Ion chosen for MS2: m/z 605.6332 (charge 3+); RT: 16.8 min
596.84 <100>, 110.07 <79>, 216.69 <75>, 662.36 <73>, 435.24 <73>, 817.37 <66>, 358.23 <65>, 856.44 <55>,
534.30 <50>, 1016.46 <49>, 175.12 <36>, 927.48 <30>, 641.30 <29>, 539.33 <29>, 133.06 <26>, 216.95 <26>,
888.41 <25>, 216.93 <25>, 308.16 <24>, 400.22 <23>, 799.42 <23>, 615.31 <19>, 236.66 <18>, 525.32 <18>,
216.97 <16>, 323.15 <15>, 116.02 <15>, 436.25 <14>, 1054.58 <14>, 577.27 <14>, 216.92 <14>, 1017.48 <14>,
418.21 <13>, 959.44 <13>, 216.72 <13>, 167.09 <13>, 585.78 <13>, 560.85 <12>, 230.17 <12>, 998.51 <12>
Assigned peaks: y1 (175.12), y3 (435.24), y4 (534.30), y5 (662.36), y6 (799.42), y6++ (400.22), y7 (856.44), y8 (927.48), y9 (998.51), b2 (358.23), b4 (615.31), b6 (817.37), b7 (888.41), b8 (959.44), b9 (1016.46), b10++ (577.27), b11++ (641.30), y3-NH3 (418.21), internal-GHQ (323.15), Imm-H (110.07), whole tag (230.17)
Suggested sequence: (tmt)-GAPC(cam)SDAAGHQVPYR [99%]
PTMs: a TMT 6/10/11-plex tag on the N-terminus and carbamidomethylation on C4; Theoretical neutral mass: 1813.8733 Da; Explained intensity: 62%; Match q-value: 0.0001; Taxon: Rattus norvegicus; Observed mass: 1813.878 Da

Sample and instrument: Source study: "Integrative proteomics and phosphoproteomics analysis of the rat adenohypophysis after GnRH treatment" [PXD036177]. The sample is from Rattus norvegicus. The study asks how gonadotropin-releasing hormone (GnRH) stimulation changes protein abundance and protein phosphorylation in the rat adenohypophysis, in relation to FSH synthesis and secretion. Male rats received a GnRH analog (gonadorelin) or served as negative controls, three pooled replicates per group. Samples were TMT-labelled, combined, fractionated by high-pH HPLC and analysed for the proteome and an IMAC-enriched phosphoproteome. Recorded for this sample: material: adenohypophysis; multiplexed conditions: negative control and GnRH (gonadorelin) treated. Enzymatic digestion was performed using trypsin. Fragmentation by HCD; spectra measured on Q Exactive HF.